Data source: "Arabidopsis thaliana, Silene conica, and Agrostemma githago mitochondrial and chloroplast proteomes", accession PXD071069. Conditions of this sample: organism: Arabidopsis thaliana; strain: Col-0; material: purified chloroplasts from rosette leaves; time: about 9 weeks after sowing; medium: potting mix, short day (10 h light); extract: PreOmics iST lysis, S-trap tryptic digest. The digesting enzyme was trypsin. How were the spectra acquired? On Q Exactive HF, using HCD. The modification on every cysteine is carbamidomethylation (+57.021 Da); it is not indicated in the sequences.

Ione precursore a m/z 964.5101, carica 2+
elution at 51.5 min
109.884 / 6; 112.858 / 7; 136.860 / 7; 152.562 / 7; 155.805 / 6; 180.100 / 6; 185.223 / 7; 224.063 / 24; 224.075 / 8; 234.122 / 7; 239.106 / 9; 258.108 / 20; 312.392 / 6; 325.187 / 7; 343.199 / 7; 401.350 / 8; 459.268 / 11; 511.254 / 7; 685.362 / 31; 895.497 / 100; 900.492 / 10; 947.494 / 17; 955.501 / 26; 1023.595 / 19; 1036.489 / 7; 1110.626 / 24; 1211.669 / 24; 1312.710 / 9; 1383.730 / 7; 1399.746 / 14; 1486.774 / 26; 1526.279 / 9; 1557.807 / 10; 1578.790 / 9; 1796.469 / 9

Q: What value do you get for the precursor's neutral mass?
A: The m/z less the proton mass (1.00728), all multiplied by 2, is 1927.006 Da.

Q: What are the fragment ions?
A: 895.497 = y8+ | 685.362 = y6+ | 1486.774 = y14+ | 955.501 = precursor-H2O++ | 1211.669 = y11+ | 1110.626 = y10+ | 258.108 = b3+ | 1023.595 = y9+ | 1399.746 = y13+ | 459.268 = y4+ | 1557.807 = y15+ | 1312.710 = y12+ | 343.199 = int(ALAS) | 511.254 = b6-H2O+

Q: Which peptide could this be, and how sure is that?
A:
* EGALASSTTSKPLPEVGQR (0.99)

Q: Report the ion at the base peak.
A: m/z 895.497 is due to y8+, that is, the last 8 residues (PLPEVGQR), charge 1+.

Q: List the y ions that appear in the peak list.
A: y4, y6, y8, y9, y10, y11, y12, y13, y14 and y15.

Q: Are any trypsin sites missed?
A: No missed cleavages.

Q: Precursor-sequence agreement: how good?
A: theoretical_mz=964.5078; error=+2.4 ppm.